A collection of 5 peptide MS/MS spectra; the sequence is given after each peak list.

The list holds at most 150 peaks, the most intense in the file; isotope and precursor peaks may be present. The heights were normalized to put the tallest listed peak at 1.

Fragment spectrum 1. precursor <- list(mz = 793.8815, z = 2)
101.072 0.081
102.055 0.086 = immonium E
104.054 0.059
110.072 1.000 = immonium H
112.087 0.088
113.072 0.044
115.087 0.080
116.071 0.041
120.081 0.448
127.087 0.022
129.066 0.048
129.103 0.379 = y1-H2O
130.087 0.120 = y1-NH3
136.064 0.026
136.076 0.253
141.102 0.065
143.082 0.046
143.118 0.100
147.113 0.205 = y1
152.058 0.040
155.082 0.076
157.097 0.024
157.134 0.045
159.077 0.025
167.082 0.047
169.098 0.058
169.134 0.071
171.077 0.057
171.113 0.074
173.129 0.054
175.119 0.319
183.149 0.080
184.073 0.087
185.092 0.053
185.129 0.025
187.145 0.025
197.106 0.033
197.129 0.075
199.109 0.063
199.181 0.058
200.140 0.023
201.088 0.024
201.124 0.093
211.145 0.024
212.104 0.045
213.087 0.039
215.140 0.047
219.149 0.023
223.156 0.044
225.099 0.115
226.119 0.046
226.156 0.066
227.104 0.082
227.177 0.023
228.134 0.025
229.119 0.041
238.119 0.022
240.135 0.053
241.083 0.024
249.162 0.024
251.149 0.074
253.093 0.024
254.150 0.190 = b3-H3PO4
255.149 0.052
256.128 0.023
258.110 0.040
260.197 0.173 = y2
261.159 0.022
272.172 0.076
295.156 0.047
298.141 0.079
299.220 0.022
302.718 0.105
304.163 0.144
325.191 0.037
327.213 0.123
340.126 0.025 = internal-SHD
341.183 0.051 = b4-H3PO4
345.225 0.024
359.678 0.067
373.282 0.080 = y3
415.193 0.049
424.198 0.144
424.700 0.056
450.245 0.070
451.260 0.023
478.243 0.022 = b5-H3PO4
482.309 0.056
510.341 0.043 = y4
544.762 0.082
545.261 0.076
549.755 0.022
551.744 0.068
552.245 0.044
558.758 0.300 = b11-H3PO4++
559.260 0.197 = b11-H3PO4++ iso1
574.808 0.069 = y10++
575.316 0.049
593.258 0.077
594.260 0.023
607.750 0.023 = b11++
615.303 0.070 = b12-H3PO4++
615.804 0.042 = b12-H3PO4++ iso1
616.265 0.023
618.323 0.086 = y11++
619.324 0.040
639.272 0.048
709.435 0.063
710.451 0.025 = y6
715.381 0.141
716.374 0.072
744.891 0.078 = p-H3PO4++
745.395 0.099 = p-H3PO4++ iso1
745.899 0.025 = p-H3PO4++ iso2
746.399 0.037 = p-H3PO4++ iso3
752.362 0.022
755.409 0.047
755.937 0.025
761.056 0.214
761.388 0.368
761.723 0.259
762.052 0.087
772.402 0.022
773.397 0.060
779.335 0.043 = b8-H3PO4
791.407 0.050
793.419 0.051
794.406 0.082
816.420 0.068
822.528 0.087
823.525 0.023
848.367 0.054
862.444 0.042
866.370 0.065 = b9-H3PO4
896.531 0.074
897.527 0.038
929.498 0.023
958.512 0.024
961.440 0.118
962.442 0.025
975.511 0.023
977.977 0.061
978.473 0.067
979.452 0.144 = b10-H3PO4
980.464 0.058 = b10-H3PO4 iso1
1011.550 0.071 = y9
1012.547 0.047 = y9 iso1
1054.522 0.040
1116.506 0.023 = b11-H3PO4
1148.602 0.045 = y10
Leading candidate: S[+79.9663]ALSHDGESLHLLK - 98%
Formula: C65H108N19O25P; Calculated monoisotopic mass: 1585.7501 Da; Precursor mass error: -1.1 ppm; From protein: Autophagy-related protein 11 (apg-8, Q7S055); Observed mass: 1585.748 Da

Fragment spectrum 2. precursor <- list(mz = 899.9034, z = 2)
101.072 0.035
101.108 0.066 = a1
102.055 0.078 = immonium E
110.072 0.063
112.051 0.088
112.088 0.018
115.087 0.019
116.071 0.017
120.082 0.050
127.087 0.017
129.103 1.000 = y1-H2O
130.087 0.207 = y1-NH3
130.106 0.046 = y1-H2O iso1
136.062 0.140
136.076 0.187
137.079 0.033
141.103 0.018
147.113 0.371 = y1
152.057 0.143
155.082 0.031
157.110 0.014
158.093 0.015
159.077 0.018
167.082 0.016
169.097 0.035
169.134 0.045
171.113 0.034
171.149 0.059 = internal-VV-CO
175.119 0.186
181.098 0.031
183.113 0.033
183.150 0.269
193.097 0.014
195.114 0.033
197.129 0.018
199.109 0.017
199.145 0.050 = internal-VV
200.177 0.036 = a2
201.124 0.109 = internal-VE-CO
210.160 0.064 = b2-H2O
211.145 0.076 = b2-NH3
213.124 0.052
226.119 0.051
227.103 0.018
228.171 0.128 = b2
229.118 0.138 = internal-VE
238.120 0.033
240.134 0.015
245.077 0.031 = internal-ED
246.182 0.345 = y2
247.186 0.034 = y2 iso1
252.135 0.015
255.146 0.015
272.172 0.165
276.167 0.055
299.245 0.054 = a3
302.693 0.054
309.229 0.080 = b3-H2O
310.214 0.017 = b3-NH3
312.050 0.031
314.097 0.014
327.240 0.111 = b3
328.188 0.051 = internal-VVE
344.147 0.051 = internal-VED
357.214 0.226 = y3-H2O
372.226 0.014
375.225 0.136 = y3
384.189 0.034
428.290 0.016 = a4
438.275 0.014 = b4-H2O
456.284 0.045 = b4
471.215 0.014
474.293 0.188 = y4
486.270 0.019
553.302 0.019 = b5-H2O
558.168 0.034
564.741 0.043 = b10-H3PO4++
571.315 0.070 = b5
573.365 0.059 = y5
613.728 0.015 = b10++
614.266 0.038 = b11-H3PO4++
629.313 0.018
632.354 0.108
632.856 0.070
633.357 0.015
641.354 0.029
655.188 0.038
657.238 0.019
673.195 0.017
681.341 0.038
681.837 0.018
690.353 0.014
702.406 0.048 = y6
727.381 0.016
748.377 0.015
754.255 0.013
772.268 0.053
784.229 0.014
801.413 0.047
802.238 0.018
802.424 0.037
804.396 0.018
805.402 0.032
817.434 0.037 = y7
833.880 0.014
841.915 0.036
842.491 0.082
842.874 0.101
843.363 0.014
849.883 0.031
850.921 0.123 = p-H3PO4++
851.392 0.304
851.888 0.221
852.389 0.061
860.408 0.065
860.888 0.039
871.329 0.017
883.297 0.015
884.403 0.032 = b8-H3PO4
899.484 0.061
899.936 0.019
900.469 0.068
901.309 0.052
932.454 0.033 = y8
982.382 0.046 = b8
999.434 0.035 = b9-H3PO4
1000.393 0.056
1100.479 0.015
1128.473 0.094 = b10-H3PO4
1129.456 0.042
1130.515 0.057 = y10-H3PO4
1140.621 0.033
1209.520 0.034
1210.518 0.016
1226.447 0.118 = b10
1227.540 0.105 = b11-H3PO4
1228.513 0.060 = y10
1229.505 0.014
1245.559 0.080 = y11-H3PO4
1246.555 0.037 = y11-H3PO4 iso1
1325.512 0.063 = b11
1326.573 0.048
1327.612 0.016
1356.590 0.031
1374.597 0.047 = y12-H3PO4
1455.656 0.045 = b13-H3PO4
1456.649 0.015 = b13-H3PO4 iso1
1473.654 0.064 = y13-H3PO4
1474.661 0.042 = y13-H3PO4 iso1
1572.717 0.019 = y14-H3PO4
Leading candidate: KVVEDS[+79.9663]EDDEVVEVK - 99%
Formula: C72H120N17O34P; Calculated monoisotopic mass: 1797.7921 Da; Precursor mass error: +0.1 ppm; From protein: Replication factor C subunit 1 (NCU06767, Q7SCC0); Observed mass: 1797.792 Da

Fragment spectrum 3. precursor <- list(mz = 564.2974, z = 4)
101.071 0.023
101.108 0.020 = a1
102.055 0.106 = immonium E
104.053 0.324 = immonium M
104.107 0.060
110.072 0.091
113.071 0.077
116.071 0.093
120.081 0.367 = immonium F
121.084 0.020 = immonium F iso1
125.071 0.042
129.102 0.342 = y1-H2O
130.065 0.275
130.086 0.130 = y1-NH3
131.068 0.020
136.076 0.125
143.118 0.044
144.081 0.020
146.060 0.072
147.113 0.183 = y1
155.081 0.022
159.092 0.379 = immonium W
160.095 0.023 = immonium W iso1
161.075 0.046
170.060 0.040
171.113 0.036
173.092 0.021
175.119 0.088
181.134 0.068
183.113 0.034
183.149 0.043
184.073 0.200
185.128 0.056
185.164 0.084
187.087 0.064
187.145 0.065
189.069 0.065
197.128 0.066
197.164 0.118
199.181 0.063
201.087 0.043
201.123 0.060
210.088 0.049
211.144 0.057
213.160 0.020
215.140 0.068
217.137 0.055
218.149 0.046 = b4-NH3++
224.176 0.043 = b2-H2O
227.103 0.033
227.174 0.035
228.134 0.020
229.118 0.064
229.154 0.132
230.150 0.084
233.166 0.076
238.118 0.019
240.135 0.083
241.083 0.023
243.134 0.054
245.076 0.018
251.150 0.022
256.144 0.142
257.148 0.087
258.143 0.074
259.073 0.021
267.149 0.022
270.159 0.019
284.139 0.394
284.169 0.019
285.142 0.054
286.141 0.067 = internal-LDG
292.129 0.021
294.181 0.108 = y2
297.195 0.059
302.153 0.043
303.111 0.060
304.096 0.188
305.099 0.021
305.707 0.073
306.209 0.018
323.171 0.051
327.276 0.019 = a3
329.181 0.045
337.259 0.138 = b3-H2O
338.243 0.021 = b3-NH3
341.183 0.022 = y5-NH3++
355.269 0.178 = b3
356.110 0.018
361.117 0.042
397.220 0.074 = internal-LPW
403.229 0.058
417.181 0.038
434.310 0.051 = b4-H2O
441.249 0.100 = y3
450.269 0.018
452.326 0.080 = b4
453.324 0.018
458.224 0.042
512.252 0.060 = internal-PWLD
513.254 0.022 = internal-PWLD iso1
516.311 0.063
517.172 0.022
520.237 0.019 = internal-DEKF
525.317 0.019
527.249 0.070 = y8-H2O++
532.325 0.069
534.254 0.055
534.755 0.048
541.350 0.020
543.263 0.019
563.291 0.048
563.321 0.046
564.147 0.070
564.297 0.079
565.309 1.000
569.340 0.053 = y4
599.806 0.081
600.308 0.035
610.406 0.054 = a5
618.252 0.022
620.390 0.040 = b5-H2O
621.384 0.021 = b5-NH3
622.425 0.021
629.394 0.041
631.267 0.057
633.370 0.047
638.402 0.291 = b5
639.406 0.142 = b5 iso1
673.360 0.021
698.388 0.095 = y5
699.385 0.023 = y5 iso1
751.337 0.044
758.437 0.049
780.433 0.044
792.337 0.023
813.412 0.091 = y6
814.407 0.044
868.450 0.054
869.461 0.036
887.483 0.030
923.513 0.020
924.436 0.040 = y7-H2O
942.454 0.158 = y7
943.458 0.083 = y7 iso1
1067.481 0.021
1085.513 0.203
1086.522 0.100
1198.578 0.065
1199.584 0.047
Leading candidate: KLLPWLDGM[+15.9949]LEEDEKFFK - 90%
Formula: C106H160N22O30S; Calculated monoisotopic mass: 2253.1391 Da; Precursor mass error: +9.5 ppm; From protein: Fructose-bisphosphate aldolase (fba, P53444); Observed mass: 2253.160 Da

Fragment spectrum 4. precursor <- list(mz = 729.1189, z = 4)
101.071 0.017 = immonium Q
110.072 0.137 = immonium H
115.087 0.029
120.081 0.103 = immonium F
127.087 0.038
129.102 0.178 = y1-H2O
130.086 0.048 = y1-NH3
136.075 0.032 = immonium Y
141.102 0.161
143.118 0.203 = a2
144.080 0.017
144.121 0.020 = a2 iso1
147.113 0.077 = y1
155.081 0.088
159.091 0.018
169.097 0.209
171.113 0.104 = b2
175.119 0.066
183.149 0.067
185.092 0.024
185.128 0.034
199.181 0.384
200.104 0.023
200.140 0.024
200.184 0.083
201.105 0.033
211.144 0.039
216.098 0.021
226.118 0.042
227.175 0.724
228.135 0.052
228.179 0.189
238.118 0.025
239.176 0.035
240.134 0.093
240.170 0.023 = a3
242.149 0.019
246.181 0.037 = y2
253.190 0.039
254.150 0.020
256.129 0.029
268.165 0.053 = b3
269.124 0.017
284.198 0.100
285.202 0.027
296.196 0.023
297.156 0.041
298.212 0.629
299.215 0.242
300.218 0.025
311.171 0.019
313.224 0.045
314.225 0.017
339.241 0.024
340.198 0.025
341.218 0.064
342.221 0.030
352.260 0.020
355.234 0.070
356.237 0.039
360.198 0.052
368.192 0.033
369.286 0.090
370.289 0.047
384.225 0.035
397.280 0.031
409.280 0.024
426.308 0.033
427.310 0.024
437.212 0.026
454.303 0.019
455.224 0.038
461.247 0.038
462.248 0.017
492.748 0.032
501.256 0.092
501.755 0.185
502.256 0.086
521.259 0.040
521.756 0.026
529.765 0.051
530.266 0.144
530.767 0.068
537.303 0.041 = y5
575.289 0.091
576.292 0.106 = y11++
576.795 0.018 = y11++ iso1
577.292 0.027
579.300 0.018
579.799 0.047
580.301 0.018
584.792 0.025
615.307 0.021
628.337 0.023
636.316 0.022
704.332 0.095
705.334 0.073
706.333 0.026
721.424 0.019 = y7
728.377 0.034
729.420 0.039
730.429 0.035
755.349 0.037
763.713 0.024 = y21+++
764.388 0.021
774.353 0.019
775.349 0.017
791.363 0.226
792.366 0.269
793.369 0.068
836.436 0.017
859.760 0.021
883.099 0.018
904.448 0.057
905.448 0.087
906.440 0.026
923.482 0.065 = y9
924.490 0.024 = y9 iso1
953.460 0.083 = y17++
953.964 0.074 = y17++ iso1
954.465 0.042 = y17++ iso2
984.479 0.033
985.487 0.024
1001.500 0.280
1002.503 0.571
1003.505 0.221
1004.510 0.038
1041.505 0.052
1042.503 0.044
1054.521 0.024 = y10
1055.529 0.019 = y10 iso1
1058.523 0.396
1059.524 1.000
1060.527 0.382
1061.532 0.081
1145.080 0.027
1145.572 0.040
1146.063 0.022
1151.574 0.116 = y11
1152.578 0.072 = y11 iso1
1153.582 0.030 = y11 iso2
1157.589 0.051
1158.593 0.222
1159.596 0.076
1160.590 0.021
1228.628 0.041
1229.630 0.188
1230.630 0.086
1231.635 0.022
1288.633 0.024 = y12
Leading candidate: VAPAAGASPSAKPQYTQHPMSDAIGSFVK - 90%
Formula: C129H201N35O40S; Calculated monoisotopic mass: 2912.4491 Da; Precursor mass error: -0.9 ppm; From protein: Endoplasmic reticulum protein (NCU06968, Q7SAI1); Observed mass: 2912.446 Da

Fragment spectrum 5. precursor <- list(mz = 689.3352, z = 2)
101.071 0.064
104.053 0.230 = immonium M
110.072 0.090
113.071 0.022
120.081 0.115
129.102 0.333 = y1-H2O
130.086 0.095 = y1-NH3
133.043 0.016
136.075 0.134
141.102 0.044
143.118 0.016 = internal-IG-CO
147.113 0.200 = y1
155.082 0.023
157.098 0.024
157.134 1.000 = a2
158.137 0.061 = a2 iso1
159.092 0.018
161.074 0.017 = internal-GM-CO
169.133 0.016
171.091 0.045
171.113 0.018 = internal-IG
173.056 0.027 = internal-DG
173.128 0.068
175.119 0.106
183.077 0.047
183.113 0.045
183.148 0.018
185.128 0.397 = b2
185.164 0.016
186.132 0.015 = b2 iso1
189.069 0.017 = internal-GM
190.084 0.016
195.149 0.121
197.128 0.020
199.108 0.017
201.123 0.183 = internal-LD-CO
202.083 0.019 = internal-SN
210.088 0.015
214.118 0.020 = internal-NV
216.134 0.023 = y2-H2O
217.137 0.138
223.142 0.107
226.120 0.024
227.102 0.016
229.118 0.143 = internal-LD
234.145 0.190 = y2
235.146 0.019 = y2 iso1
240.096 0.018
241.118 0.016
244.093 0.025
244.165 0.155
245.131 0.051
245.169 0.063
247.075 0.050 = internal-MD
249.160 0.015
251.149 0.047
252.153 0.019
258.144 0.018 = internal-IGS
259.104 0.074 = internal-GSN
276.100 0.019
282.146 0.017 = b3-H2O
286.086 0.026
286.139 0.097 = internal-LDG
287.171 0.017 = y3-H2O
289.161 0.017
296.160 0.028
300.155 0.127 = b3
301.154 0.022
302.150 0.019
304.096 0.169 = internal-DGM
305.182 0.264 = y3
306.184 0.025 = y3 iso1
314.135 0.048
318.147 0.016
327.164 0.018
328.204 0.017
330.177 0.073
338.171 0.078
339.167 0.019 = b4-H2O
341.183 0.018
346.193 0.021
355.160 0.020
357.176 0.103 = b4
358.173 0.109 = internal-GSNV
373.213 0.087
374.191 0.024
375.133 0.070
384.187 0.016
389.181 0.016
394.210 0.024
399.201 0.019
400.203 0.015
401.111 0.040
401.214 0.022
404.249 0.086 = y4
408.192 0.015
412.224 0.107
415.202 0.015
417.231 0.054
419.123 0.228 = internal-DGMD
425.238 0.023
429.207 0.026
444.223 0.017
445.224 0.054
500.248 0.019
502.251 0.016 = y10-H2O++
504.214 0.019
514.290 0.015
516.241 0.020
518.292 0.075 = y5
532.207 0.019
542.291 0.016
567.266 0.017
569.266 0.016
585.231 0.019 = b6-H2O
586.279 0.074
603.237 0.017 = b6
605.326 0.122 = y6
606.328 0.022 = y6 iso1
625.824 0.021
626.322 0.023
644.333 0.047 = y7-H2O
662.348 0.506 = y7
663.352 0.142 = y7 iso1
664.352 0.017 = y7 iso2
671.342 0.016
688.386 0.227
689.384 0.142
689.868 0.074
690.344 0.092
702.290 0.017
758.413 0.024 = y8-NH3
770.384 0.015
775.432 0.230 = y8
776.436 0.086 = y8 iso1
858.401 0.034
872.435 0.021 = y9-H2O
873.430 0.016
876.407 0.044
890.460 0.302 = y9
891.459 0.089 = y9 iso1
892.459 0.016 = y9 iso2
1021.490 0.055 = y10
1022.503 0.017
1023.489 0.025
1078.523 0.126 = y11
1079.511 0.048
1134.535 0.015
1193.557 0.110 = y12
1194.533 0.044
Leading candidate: ALDGMDIGSNVASK - 99%
Formula: C56H96N16O22S; Calculated monoisotopic mass: 1376.6606 Da; Precursor mass error: -3.4 ppm; From protein: LEA domain-containing protein (NCU09057, Q7S1U2); Observed mass: 1376.656 Da

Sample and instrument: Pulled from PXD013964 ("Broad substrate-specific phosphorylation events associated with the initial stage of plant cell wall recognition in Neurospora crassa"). Sample organism: Neurospora crassa. The proteins had been digested by trypsin. Run on Q Exactive.